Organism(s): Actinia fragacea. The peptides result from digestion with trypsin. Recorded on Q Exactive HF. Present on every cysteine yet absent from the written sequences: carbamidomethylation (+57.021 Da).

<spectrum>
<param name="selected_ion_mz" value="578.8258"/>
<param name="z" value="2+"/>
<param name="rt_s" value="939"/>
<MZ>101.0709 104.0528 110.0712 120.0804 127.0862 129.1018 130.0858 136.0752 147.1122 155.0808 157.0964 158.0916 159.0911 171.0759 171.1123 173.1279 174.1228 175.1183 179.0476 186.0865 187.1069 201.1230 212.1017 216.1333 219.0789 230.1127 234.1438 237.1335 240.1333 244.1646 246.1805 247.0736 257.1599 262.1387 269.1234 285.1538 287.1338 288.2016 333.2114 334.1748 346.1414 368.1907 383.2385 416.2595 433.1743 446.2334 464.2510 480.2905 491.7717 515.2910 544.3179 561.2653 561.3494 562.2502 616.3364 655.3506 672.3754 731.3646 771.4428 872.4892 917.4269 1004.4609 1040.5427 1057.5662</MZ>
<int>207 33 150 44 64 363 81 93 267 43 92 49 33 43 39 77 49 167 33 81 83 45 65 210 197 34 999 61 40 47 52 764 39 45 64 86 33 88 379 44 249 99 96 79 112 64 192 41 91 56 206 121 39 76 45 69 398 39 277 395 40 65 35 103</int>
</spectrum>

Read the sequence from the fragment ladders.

Since the precursor at m/z 578.8258 has charge 2+, its neutral mass is 1155.637 Da.

The y ladder begins at 19.018 (water plus a proton) and is read from the C-terminus:
y1 175.1183: +156.1005 = R
y2 288.2016: +113.0833 = L/I
y3 416.2595: +128.0579 = Q
y4 544.3179: +128.0584 = Q
y5 672.3754: +128.0575 = Q
y6 771.4428: +99.0674 = V
y7 872.4892: +101.0464 = T
y9 1057.5662: +185.0770 = a mass that would fit A + N, or G + Q
MH+ exceeds the last y ion by 99.08, corresponding to V

From the N-terminus, the b series, with one proton (1.007) as its origin:
b? 157.0964: +156.0891 = a mass that would fit R, or G + V
b? 285.1538: +128.0574 = Q

Across the two ladders, b 157.0964 to the complement of y 1057.5662: 57.01 = G

Match: VGQTVQQQIR, calculated mass 1155.636 Da. The steps do not tell L from I, so the letters chosen there are not shown by the ladders.

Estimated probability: 99%
Explained peaks:
175.1183 → y1
288.2016 → y2
416.2595 → y3
544.3179 → y4
672.3754 → y5
771.4428 → y6
872.4892 → y7
1057.5662 → y9
157.0964 → b2
285.1538 → b3
158.0916 → y1-17
655.3506 → y5-17
491.7717 → y8-18^2
1040.5427 → y9-17
368.1907 → b4-18
129.1018 → a2
257.1599 → a3
269.1234 → int GQT-18
287.1338 → int GQT
101.0709 → Q immonium